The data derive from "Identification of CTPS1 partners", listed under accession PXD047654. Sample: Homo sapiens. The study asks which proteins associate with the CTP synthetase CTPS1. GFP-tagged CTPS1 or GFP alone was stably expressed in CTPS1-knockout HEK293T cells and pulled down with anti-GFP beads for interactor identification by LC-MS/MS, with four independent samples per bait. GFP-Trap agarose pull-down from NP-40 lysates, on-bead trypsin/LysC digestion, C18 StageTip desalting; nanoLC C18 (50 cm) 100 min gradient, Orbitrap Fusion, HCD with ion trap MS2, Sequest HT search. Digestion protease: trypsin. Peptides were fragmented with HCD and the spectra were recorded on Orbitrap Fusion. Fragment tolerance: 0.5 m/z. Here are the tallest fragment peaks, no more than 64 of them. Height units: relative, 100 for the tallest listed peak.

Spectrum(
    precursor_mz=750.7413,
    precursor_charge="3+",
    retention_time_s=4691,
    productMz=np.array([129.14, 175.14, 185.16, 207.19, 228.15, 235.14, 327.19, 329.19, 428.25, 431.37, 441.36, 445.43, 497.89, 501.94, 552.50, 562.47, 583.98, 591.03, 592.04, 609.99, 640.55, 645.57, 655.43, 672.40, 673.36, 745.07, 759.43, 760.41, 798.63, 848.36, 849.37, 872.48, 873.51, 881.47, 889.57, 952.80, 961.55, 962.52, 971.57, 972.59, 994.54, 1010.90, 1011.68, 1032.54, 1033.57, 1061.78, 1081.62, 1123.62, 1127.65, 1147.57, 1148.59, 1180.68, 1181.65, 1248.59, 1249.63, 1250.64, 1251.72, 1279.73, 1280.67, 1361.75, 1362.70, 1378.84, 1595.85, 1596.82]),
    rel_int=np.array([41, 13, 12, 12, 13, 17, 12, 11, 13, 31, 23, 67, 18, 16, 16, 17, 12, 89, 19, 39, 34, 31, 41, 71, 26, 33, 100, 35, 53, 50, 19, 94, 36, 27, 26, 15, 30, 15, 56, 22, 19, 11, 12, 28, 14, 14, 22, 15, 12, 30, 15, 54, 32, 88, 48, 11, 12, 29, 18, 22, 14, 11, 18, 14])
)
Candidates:
#1 KTVQVVPHITDAIQEWVMR - confident
Chemical formula: C101H164N28O28S
Mass error: +1.3 ppm
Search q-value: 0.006
Protein: CTP synthase 1 (CTPS1, P17812)
Position in protein: 109-127
Precursor neutral mass: 2249.202 Da
Ion assignments:
| m/z | ion |
|---|---|
| 872.48 | b8-NH3 |
| 1248.59 | y10 |
| 445.43 | b8²⁺ |
| 798.63 | y13²⁺ |
| 848.36 | y6 |
| 1249.63 | y10+i |
| 655.43 | b6 |
| 609.99 | b11²⁺ |
| 873.51 | b8-NH3+i |
| 745.07 | p-H2O³⁺ |
| 645.57 | b12²⁺ |
| 961.55 | y7 or y16²⁺ |
| 1147.57 | y9 |
| 1032.54 | y8 |
| 889.57 | b8 |
| 1361.75 | y11 |
| 849.37 | y6+i |
| 1595.85 | y13 |
| 501.94 | b9²⁺ |
| 552.50 | b10²⁺ |
| 1148.59 | y9+i |
| 1362.70 | y11+i |
| 1033.57 | y8+i |
| 1061.78 | y18²⁺ |
| 1596.82 | y13+i |
| 175.14 | y1 |
| 329.19 | b3 |
| 1010.90 | y17²⁺ |